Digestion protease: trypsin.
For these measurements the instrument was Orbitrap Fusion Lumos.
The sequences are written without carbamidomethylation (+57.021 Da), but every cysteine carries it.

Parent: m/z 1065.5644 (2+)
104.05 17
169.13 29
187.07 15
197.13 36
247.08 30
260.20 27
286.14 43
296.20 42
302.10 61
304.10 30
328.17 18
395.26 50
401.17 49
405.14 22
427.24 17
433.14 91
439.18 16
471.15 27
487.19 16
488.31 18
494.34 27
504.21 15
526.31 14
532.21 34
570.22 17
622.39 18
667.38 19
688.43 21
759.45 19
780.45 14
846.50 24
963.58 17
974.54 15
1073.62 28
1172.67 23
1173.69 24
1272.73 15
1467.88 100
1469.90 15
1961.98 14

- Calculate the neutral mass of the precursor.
  Neutral mass: 2129.114 Da; formula: (m/z − 1.00728) × 2.

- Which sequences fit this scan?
  MDGEVMPVVVVQSATVLDLK
Assignment confidence: high
Not ruled out: none

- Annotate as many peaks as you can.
  1467.88 is y14, 433.14 is b4, 302.10 is int(DGE), 395.26 is int(PVVV), 401.17 is int(DGEV), 286.14 is int(GEV), 296.20 is int(PVV), 197.13 is int(PV), 532.21 is b5, 304.10 is b3, 247.08 is b2, 169.13 is int(PV-28), 1073.62 is y10, 494.34 is int(PVVVV), 260.20 is y2, 846.50 is y8, 1172.67 is y11, 405.14 is a4, 688.43 is y6, 759.45 is y7, 488.31 is y4, 622.39 is int(PVVVVQ), 328.17 is int(VMP), 427.24 is int(VMPV), 104.05 is immonium M, 187.07 is int(GE), 974.54 is y9, 504.21 is a5